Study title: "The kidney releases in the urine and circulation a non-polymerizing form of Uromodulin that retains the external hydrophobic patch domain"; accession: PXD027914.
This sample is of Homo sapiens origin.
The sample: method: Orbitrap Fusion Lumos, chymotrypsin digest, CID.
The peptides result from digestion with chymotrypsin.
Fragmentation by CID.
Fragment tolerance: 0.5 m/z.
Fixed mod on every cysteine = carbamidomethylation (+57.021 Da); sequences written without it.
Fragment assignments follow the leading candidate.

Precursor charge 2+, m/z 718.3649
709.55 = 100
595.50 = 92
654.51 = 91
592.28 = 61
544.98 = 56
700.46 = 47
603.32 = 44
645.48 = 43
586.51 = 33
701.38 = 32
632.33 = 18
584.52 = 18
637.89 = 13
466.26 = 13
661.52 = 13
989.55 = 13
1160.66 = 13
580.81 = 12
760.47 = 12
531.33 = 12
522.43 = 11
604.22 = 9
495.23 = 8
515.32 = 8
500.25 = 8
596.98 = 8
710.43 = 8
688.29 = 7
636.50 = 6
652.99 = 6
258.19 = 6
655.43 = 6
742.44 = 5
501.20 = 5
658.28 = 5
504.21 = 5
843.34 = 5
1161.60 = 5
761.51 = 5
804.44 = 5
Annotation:
709.55 precursor-H2O 2+
595.50 y10 2+
645.48 b11 2+
586.51 y10-H2O 2+
632.33 y5
989.55 y8
1160.66 b10
580.81 b10 2+
760.47 y6
495.23 y8 2+
652.99 y11 2+
258.19 y2-H2O
742.44 y6-H2O
658.28 b6-H2O
1161.60 b10 M+1
761.51 y6 M+1
804.44 b7
Sequences that fit:
#1 MDAETKKRAEEK (confidence 0.99)
Modifications: none | Molecular formula: C58H102N18O22S | Error: +1.1 ppm | Share of listed intensity explained: 44% | Cleavages seen: 7 of 11 | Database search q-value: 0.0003 | Species: Homo sapiens | Termini: one end was not made by the enzyme | Order taken from the database: A3-E4, T5-K6, R8-E10